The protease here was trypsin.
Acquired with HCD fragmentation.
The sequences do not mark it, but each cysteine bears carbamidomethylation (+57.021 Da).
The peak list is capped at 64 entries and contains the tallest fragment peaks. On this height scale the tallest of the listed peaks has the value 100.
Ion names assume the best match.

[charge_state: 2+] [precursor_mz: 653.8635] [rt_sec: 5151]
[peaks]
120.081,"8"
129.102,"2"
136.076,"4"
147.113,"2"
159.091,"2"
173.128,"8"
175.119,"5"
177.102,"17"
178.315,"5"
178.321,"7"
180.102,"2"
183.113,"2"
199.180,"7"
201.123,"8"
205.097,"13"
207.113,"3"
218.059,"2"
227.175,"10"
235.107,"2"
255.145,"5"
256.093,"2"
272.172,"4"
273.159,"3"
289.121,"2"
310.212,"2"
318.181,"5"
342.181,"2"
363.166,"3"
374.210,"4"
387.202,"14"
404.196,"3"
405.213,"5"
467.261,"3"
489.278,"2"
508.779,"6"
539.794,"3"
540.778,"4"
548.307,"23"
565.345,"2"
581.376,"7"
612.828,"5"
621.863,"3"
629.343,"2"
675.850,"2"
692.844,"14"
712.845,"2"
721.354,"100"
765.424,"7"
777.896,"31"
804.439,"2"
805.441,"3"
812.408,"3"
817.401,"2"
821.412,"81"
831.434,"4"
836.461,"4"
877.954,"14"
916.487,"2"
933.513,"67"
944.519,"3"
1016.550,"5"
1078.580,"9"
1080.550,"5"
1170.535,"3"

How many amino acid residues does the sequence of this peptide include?
Number of residues: 11.

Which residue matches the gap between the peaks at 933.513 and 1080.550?
Observed 147.037, residue mass 147.035, matched to methionine (M) with oxidation.

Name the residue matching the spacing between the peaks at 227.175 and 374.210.
The two peaks differ by 147.035; this matches methionine (M) with oxidation, residue mass 147.035.

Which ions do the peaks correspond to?
y1 (175.119); y4 (489.278); y6 (765.424); y7 (836.461); y8 (933.513); y8²⁺ (467.261); y9 (1080.550); y9²⁺ (540.778); b2 (227.175); b3 (374.210); y8-NH3 (916.487); y9-CH4SO (1016.550); y9-CH4SO²⁺ (508.779); b3-CH4SO (310.212); a2 (199.180); precursor-CH4SO²⁺ (621.863); imm Y (136.076)

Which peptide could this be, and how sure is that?
  LLM(ox)PALYNLSR - firm, 99%

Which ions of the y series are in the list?
y1, y4, y6, y7, y8 and y9.

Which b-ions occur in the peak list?
b2 and b3.